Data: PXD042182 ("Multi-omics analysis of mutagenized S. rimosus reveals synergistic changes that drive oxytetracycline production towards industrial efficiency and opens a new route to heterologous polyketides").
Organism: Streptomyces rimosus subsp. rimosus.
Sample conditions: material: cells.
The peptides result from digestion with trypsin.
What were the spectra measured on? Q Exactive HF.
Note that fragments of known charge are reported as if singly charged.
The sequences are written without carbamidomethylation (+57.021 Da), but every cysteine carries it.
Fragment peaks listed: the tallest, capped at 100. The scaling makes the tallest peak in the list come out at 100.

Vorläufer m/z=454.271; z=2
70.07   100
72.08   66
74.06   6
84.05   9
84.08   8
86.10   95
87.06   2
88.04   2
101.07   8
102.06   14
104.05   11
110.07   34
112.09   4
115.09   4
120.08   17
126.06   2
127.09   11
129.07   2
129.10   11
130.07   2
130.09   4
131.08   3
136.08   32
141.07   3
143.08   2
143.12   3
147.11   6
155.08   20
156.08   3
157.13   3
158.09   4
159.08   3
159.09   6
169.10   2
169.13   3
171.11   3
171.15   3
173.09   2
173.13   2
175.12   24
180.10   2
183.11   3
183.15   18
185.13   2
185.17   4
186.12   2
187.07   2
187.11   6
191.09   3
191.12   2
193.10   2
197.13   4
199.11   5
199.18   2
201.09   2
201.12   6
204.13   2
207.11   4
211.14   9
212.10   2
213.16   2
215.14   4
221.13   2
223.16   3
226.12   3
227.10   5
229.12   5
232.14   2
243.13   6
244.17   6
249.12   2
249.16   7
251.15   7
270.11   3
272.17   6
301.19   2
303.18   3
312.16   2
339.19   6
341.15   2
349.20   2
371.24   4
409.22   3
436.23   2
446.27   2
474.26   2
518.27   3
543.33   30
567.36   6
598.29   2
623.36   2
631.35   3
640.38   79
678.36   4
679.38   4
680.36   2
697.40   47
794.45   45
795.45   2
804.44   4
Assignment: LPGPPSLAR
Est. probability: 99%
Formula: C41H70N12O11 | Explained intensity: 54% | Bonds covered: 6 of 8 | From protein: Terpene synthase (SRIMR7_02535, A0ABY3YSX6) | Taxon: Streptomyces rimosus | Measured neutral mass: 906.527 Da
Identified fragments: 70.07 imm(P) | 86.10 imm(L/I) | 112.09 imm(R-NH3) | 127.09 int PG-CO | 155.08 int PG | 157.13 int LA-CO | 158.09 y1-NH3 | 173.13 int SL-CO | 175.12 y1 | 183.11 int SL-H2O | 183.15 a2 | 185.13 int LA | 201.12 int SL | 211.14 b2 | 272.17 y5++ | 349.20 y7++ | 446.27 y4 | 543.33 y5 | 623.36 y6-NH3 | 640.38 y6 | 697.40 y7 | 794.45 y8